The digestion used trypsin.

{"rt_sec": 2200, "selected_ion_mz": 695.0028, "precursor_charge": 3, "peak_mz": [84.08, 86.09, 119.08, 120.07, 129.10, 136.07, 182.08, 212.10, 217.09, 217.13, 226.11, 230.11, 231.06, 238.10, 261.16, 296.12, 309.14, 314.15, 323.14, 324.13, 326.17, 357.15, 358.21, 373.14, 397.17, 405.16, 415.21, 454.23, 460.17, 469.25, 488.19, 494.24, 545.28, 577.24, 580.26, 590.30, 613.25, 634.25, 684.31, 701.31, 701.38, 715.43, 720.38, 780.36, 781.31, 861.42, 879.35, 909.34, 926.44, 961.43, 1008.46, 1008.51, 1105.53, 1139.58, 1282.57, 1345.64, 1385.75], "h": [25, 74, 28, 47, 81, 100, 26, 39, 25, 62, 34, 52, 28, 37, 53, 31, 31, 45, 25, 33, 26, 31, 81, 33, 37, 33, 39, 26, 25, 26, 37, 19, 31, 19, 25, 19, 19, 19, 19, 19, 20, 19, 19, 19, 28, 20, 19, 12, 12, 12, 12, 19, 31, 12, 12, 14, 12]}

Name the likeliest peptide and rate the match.
TQNAQSANYPFC(cam)TIEPNK
Confidence: 99%

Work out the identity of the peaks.
* 261.16 = y_2
* 358.21 = y_3
* 701.38 = y_6
* 861.42 = y_7
* 1008.46 = y_8
* 1105.53 = y_9
* 230.11 = b_2
* 415.21 = b_4
* 701.31 = b_7
* 469.25 = y_4-18
* 212.10 = b_2-18
* 397.17 = b_4-18
* 613.25 = b_6-17
* 684.31 = b_7-17
* 961.43 = b_9-17
* 405.16 = int. PFC(cam)
* 454.23 = int. IEPN
* 84.08 = imm(K-17)
* 86.09 = imm(L/I)

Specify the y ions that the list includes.
y2, y3, y6, y7, y8 and y9.

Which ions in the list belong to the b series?
b2, b4 and b7.

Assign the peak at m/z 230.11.
The signal at m/z 230.11 is annotated b_2: the first 2 residues (TQ), charge 1+.